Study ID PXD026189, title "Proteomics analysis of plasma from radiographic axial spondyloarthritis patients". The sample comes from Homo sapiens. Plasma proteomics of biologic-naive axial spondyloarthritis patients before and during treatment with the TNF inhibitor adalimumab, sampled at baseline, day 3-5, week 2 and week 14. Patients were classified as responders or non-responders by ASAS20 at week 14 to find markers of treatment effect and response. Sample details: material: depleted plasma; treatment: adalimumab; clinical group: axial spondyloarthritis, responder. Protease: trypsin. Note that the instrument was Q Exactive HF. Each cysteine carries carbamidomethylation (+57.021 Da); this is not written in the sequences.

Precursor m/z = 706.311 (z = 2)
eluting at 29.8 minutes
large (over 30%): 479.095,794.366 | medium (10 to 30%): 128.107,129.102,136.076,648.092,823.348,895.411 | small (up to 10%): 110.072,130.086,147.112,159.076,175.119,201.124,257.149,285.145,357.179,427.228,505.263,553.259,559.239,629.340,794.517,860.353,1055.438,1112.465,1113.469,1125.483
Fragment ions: 136.076 (immonium Y) | 159.076 (a2) | 357.179 (b4) | 427.228 (int(PGSGK)) | 553.259 (y5) | 794.366 (y8) | 895.411 (y9) | 1055.438 (y10) | 1112.465 (y11) | 1113.469 (y11 iso1)
Putative IDs:
#1 ADIGCTPGSGKDYA - 90%
Modified residues: only the fixed ones
Calculated monoisotopic mass: 1410.6085 Da
From protein: Complement C3 (C3, P01024)
Specificity: one end was not made by the enzyme
Order taken from the database: A1-I3, P7-S9, G10-A14